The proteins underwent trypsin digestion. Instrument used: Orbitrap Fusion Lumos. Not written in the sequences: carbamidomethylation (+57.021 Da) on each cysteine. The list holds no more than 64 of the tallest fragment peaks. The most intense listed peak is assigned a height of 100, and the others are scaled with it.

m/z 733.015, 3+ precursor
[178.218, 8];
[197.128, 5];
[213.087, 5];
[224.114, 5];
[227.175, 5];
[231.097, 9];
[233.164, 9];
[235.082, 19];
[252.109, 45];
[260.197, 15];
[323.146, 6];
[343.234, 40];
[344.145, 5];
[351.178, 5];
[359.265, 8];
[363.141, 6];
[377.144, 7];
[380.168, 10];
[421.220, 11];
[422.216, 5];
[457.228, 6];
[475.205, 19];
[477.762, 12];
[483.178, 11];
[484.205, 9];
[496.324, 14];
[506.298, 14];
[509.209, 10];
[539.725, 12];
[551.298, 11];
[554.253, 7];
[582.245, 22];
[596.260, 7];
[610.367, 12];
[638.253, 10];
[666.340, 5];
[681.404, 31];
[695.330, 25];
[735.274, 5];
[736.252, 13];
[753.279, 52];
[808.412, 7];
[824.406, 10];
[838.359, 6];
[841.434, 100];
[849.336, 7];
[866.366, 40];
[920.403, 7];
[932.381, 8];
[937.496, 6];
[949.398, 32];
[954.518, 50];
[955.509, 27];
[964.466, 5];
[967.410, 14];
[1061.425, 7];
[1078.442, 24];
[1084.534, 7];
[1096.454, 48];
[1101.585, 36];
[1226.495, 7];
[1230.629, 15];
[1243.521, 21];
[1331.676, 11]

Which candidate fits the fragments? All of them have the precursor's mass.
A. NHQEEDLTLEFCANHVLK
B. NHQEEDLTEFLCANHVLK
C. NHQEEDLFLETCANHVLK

Option B.

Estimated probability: 98%
What each peak is: {"841.434": "y7+", "753.279": "b6+", "954.518": "y8+", "1096.454": "b9+", "252.109": "b2+", "866.366": "b7+", "1101.585": "y9+", "949.398": "b8-H2O+", "681.404": "y6+", "1078.442": "b9-H2O+", "1243.521": "b10+", "235.082": "b2-NH3+", "475.205": "b8-H2O++", "1230.629": "y10+", "260.197": "y2+", "496.324": "y4+", "967.410": "b8+", "736.252": "b6-NH3+", "610.367": "y5+", "539.725": "b9-H2O++", "477.762": "y8++", "1331.676": "y11+", "421.220": "y7++", "551.298": "y9++", "483.178": "int CANH", "824.406": "y7-NH3+", "638.253": "b5+", "509.209": "b4+", "380.168": "b3+", "484.205": "b8++", "231.097": "int TE", "359.265": "y3+", "1226.495": "b10-NH3+", "849.336": "b7-NH3+", "377.144": "b6++", "323.146": "int ANH", "937.496": "y8-NH3+", "363.141": "b3-NH3+", "964.466": "y16-H2O++", "735.274": "b6-H2O+", "224.114": "a2+", "351.178": "int NHV", "666.340": "y11++", "213.087": "int TE-H2O", "422.216": "int ANHV"}